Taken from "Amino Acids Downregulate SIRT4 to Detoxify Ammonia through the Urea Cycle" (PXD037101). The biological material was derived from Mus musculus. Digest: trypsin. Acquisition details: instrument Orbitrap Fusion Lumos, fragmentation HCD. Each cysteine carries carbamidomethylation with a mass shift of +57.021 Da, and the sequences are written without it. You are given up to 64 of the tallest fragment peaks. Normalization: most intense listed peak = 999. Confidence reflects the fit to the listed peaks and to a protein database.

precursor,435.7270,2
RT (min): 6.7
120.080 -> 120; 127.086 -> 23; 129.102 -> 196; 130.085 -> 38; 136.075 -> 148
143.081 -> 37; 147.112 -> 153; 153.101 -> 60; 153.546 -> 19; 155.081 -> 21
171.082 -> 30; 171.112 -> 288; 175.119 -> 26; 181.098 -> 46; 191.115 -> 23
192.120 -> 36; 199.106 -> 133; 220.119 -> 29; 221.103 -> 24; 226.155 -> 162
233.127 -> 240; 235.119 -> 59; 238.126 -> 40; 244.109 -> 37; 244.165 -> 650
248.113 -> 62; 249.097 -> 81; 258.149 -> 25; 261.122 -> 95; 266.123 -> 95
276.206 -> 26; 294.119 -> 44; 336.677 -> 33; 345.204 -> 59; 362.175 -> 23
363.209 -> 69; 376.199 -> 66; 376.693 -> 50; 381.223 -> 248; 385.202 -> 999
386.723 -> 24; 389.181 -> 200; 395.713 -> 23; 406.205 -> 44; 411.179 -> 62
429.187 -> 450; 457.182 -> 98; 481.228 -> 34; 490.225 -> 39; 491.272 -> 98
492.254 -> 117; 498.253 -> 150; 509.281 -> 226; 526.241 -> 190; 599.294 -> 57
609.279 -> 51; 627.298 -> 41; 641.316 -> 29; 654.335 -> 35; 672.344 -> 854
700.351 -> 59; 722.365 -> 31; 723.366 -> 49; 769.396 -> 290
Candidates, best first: {"TPYQHPK": 0.99}
Molecular formula: C40H59N11O11 | Monoisotopic mass: 869.4396 Da | Precursor mass error: -0.1 ppm | Matched intensity: 78% | Backbone bonds with an ion: 6 of 6 | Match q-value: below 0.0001 | Order taken from the database: none
Peak identities: [(129.102, "y1-H2O"), (130.085, "y1-NH3"), (136.075, "immonium Y"), (147.112, "y1"), (171.112, "a2"), (181.098, "b2-H2O"), (199.106, "b2"), (226.155, "y2-H2O"), (233.127, "internal PY-CO"), (235.119, "internal HP"), (244.165, "y2"), (261.122, "internal PY"), (266.123, "internal QH"), (336.677, "y5++"), (376.693, "y6-NH3++"), (381.223, "y3"), (385.202, "y6++"), (389.181, "internal PYQ"), (429.187, "internal YQH"), (490.225, "b4"), (491.272, "y4-H2O"), (492.254, "y4-NH3"), (509.281, "y4"), (526.241, "internal PYQH"), (609.279, "b5-H2O"), (672.344, "y5"), (769.396, "y6")]